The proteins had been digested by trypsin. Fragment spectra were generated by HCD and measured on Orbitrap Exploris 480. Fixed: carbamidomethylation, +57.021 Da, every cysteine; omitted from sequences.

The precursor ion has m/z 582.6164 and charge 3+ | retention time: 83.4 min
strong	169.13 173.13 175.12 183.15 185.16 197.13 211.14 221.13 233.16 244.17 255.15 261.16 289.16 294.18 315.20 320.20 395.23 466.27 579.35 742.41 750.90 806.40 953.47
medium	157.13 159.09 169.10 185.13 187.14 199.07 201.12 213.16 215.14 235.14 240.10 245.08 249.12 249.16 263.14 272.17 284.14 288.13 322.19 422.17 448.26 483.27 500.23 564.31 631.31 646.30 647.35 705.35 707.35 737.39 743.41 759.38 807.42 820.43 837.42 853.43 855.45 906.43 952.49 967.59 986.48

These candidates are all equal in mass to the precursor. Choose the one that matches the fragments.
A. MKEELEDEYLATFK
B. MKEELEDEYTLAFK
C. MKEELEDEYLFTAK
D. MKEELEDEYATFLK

A.

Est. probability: 0.99
Fragment assignments:
294.18 y2
466.27 y4
579.35 y5
742.41 y6
395.23 y3
448.26 y4-H2O
986.48 y8
631.31 b5